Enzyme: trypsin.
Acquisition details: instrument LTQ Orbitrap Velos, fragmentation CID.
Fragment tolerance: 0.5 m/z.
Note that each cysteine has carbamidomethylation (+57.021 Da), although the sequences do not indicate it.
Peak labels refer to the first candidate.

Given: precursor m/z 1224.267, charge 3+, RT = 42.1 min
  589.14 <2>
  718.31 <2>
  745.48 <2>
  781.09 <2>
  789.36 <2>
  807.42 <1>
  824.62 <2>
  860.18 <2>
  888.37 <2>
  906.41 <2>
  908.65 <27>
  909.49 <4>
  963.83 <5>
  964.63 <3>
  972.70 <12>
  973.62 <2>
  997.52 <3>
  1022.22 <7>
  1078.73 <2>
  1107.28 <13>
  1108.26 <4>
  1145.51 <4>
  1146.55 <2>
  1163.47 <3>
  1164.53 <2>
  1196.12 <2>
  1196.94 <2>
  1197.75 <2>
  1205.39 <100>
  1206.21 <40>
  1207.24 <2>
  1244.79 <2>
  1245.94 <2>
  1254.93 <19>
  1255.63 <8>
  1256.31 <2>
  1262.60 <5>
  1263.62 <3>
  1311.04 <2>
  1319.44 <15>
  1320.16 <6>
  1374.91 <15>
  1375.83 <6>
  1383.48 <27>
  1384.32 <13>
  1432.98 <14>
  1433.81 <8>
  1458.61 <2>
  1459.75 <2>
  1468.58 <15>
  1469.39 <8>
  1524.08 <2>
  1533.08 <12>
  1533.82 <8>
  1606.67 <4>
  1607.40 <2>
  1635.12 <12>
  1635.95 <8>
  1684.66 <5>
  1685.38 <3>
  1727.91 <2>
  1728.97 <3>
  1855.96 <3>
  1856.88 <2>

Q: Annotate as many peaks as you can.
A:
  1205.39 y21^2
  1383.48 y24^2
  908.65 y15^2
  1254.93 y22^2
  1319.44 y23^2
  1468.58 y26^2
  1432.98 y25^2
  1107.28 y19^2
  1533.08 y27^2
  1635.12 y29^2
  972.70 y16^2
  1262.60 b11
  1684.66 y30^2
  1145.51 b10-H2O
  1855.96 b17
  1263.62 b11 isotope
  1163.47 b10
  997.52 y7
  906.41 b8
  888.37 b8-H2O
  824.62 y13^2
  1856.88 b17 isotope
  1078.73 y18^2
  789.36 b7-H2O
  1164.53 b10 isotope
  1727.91 b16

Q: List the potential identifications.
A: E[+14.0157]CVGFEAVQEVPVGLVQPASATLYDYYNPERR
ID confidence: 0.90